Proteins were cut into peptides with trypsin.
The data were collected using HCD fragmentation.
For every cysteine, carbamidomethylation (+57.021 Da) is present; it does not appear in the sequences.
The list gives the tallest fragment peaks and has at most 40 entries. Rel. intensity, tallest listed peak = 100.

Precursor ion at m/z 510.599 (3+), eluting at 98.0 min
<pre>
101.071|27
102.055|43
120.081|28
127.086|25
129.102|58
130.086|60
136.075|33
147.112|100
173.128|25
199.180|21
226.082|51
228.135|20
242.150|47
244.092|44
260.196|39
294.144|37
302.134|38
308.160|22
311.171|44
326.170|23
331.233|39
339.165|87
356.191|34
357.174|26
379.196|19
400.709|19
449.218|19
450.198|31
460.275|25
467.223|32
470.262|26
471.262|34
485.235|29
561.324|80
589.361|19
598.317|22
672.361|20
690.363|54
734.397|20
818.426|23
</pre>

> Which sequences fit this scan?
ENLQLNQETEAIK
Estimated probability: 0.99

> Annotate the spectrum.
147.112 is y1, 339.165 is b3-H2O, 561.324 is y5, 130.086 is y1-NH3, 129.102 is y1-H2O, 690.363 is y6, 226.082 is b2-H2O, 242.150 is LQ internal, 244.092 is b2, 102.055 is a1, 331.233 is y3, 260.196 is y2, 302.134 is TEA internal, 356.191 is NLQ internal, 467.223 is b4-H2O, 485.235 is b4, 101.071 is Imm-Q, 357.174 is b3, 460.275 is y4, 818.426 is y7, 598.317 is b5, 228.135 is NL internal, 672.361 is y6-H2O, 400.709 is y7-H2O++

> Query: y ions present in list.
y1, y2, y3, y4, y5, y6 and y7.